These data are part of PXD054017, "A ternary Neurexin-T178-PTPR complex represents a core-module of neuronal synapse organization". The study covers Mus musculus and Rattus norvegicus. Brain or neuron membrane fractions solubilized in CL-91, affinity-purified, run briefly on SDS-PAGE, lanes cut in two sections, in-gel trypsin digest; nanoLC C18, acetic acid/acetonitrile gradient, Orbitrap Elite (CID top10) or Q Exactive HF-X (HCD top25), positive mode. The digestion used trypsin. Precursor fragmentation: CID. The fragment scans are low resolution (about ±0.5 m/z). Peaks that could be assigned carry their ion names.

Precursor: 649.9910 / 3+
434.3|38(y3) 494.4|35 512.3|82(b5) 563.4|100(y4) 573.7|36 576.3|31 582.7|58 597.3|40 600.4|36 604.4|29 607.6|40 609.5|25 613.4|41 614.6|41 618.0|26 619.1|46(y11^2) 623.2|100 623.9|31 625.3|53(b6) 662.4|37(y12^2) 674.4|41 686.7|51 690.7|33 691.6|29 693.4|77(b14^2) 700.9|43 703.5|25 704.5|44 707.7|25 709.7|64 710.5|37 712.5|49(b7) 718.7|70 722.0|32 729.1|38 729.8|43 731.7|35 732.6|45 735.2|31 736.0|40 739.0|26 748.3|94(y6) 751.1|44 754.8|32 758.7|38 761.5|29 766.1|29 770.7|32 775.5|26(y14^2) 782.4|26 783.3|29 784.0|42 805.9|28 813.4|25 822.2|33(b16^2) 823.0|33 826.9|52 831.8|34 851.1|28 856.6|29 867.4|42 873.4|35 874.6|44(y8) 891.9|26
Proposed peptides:
  LGDLLISQFSGS[Dehydrated]NAEQMR | long shot
Measured neutral mass: 1946.951 Da